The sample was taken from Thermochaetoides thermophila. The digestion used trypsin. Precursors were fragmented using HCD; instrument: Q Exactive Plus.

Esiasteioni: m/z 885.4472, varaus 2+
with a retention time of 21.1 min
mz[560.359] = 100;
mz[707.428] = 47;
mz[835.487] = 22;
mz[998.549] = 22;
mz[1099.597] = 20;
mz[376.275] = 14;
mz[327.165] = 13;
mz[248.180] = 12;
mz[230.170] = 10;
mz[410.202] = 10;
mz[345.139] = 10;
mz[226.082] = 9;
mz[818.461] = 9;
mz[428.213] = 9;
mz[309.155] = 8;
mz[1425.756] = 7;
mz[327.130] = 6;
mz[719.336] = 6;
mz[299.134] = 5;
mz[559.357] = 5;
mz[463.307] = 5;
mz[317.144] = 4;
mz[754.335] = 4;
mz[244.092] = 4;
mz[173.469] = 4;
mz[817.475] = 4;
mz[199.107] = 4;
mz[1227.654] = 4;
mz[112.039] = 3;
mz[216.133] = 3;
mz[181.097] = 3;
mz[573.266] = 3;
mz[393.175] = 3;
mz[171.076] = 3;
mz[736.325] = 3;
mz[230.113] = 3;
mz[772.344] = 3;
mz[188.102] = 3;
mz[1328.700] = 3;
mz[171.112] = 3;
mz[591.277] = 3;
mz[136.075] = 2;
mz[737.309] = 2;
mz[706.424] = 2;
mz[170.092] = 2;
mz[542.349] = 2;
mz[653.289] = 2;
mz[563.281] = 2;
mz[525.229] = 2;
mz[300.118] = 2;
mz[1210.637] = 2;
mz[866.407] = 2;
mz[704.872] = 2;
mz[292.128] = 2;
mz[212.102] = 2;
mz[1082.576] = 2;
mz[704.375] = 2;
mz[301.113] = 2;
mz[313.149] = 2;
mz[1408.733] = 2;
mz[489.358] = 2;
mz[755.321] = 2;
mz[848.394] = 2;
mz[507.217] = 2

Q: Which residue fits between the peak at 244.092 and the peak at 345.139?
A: The distance between the peaks is 101.047, which fits the residue mass of threonine (T), 101.048.

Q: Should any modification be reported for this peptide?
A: Yes, specifically acetylation on the N-terminus and a TMT 6/10/11-plex tag on K13.

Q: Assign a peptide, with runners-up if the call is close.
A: (ac)-SNTPTQTYQFPSK(tmt)
Confidence: 0.99
Runners-up: n/a

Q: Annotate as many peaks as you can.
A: 376.275 [y1 +K(tmt)]; 463.307 [y2 +S]; 560.359 [y3 +P]; 707.428 [y4 +F]; 835.487 [y5 +Q]; 998.549 [y6 +Y]; 1099.597 [y7 +T]; 1227.654 [y8 +Q]; 1328.700 [y9 +T]; 1425.756 [y10 +P]; 244.092 [b2 +(ac)-SN]; 345.139 [b3 +T]; 772.344 [b7]; 542.349 [y3-H2O]; 817.475 [y5-H2O]; 818.461 [y5-NH3]; 1082.576 [y7-NH3]; 1210.637 [y8-NH3]; 1408.733 [y10-NH3]; 704.375 [y10-H2O++]; 704.872 [y10-NH3++]; 226.082 [b2-H2O]; 327.130 [b3-H2O]; 525.229 [b5-H2O]; 653.289 [b6-H2O]; 754.335 [b7-H2O]; 755.321 [b7-NH3]; 317.144 [a3]; 171.112 [internal TP-CO]; 181.097 [internal TP-H2O]; 199.107 [internal TP]; 212.102 [internal TQ-H2O]; 230.113 [internal TQ]; 292.128 [internal YQ]; 309.155 [internal PTQ-H2O]; 313.149 [internal NTP]; 327.165 [internal PTQ]; 393.175 [internal QTY]; 428.213 [internal TPTQ]; 591.277 [internal PTQTY]; 719.336 [internal PTQTYQ]; 136.075 [imm. Y]; 230.170 [cleaved tag]

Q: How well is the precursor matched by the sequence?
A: The calculated m/z is 885.4490, so the error is -2.0 ppm.

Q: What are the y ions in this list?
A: y1, y2, y3, y4, y5, y6, y7, y8, y9 and y10.

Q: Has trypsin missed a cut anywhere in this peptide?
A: No site was missed.